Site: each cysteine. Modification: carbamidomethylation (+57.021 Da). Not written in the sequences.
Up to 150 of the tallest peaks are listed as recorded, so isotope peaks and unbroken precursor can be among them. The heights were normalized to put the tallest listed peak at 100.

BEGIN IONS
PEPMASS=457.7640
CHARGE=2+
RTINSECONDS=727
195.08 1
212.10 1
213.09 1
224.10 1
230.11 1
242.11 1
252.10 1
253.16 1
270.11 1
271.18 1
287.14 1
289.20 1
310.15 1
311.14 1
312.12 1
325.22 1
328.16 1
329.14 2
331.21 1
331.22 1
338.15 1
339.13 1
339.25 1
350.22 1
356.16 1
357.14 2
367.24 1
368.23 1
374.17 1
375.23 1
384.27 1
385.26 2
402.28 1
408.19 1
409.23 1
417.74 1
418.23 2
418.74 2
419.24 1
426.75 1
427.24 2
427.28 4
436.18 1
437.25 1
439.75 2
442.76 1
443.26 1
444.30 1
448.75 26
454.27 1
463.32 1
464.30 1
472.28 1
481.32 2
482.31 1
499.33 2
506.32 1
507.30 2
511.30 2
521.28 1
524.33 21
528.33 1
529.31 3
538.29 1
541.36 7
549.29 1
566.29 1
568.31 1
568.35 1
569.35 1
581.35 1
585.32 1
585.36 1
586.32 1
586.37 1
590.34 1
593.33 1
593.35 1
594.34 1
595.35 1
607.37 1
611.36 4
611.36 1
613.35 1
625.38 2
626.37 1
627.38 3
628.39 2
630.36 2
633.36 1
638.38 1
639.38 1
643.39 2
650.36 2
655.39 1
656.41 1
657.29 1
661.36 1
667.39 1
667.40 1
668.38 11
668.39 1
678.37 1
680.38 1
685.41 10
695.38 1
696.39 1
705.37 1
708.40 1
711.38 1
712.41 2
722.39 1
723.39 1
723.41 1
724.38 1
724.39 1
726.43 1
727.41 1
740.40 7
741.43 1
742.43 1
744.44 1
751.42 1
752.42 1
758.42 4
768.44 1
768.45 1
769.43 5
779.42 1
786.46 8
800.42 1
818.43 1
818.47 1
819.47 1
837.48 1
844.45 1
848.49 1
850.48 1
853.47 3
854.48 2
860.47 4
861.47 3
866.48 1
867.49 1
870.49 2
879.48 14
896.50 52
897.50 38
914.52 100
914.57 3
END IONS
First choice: QTGSPIRR (very strong)
Theoretical neutral mass: 913.5094 Da
Bonds covered: 7 of 7
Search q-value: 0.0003
From protein: Large ribosomal subunit protein uL30 (rpmD, B8H4F2)
Position in protein: 11-18
Residues the ladder does not order: none
Interpreted peaks:
331.22	y2
444.30	y3
541.36	y4
271.18	y4^2
685.41	y6
786.46	y7
230.11	b2
287.14	b3
374.17	b4
740.40	b7
427.28	y3-17
524.33	y4-17
611.36	y5-17
667.40	y6-18
668.38	y6-17
768.45	y7-18
769.43	y7-17
212.10	b2-18
213.09	b2-17
270.11	b3-17
356.16	b4-18
357.14	b4-17
566.29	b6-18
722.39	b7-18
712.41	a7
448.75	parent-18^2
914.52	parent
224.10	int(GSP-18)
242.11	int(GSP)
367.24	int(PIR)
454.27	int(SPIR)

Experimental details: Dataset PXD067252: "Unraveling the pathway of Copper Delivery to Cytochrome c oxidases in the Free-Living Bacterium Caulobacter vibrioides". Origin (species): Caulobacter vibrioides NA1000. The enzyme used for digestion was trypsin. Acquisition was done on timsTOF Pro.